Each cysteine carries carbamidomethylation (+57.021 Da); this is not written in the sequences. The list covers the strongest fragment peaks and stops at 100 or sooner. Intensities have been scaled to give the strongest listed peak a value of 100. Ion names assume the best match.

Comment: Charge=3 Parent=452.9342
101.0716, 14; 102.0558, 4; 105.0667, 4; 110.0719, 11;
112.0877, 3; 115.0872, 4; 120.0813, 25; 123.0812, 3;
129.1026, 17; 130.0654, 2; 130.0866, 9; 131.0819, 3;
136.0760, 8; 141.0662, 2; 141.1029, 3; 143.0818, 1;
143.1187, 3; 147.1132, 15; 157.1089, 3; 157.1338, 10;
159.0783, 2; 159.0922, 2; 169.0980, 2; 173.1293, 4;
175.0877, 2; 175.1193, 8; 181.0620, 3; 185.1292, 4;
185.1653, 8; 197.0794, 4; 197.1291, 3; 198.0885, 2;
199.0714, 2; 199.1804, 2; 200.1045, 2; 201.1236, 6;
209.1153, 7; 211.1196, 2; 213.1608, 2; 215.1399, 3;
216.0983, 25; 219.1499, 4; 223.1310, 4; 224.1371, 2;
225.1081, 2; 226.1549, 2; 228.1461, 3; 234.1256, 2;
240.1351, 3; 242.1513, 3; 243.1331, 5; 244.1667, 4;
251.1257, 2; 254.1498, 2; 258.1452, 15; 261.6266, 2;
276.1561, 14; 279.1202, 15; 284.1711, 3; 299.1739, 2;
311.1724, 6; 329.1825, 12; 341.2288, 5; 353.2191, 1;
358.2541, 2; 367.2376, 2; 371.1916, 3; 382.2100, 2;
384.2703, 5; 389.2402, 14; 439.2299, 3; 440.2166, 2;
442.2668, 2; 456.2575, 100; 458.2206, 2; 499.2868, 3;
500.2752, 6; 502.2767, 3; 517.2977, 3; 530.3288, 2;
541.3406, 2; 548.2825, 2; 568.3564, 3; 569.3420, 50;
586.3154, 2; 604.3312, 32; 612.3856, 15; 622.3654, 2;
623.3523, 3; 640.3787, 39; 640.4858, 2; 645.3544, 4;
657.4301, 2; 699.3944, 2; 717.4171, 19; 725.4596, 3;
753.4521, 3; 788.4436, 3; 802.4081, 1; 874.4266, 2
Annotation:
- b4, 456.2575
- b5, 569.3420
- b6, 640.3787
- y5, 604.3312
- internal SQ, 216.0983
- y6, 717.4171
- y1-H2O, 129.1026
- y2-H2O, 258.1452
- a6, 612.3856
- y1, 147.1132
- imm Q, 101.0716
- y3, 389.2402
- y2, 276.1561
- internal LSQ, 329.1825
- internal AL-CO, 157.1338
- y1-NH3, 130.0866
- internal LSQ-H2O, 311.1724
- internal LS, 201.1236
- y4-NH3, 500.2752
- b3, 341.2288
- internal IE, 243.1331
- imm E, 102.0558
- internal AL, 185.1292
- internal LS-CO, 173.1293
- y4, 517.2977
- b4-NH3, 439.2299
- y4-H2O, 499.2868
- b2, 228.1461
- internal QI, 242.1513
- imm R-NH3, 112.0877
- internal QIE, 371.1916
- internal IE-CO, 215.1399
- b6-NH3, 623.3523
- y8-H2O(2+), 442.2668
- y5-H2O, 586.3154
- b6-H2O, 622.3654
- b2-NH3, 211.1196
- internal SQ-H2O, 198.0885
Interpretation: RALDLALSQIEK
Chance of being right: 99%
Other candidates: -
Chemical formula: C59H105N17O19 | Calculated mass: 1355.7773 Da | Error: +2.6 ppm | Share of listed intensity explained: 69% | Bond coverage: 10 of 11 | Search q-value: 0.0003 | Protein match: Protein RecA (recA, A0A0K2GE94) | Position in protein: 9-20 | Observed mass: 1355.781 Da | Order not fixed by the main ion series: R1-A2

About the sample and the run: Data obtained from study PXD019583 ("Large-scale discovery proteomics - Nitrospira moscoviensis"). Species: Nitrospira moscoviensis. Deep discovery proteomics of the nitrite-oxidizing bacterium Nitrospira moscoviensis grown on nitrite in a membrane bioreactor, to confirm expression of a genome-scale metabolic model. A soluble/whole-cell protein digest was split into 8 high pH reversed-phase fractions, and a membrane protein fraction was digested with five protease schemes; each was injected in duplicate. Sample details: strain: M-1; genome: NZ_CP011801.1; material: cells; medium: NOB mineral salts medium with nitrite; setting: membrane bioreactor, steady state; extract: membrane protein fraction (DDM solubilised). Proteolysis was carried out with trypsin. The instrument used was Q Exactive.